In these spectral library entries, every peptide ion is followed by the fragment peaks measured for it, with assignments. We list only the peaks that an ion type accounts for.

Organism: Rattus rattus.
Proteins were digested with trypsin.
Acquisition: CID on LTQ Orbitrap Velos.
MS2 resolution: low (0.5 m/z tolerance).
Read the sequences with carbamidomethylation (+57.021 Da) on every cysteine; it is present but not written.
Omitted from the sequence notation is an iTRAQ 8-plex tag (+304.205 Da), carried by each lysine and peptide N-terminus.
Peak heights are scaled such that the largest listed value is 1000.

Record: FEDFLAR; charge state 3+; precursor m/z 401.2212
175.1,131[y1] 226.8,239[b1++] 246.2,753[y2] 253.6,182[y4++] 291.3,408[b2++]
311.3,341[y5++] 341.3,141[y3-H2O] 348.9,248[b3++] 359.3,1000[y3] 360.3,101[y3 M+1]
375.8,237[y6++] 422.2,217[b4++] 452.3,932[b1] 453.3,101[b1 M+1] 478.9,296[b5++]
506.3,402[y4] 507.3,71[y4 M+1] 581.3,357[b2] 582.3,66[b2 M+1] 621.4,651[y5]
622.3,187[y5 M+1] 696.4,500[b3] 697.4,99[b3 M+1] 732.4,108[y6-H2O] 750.4,183[y6]
843.5,159[b4]
Probability: 99%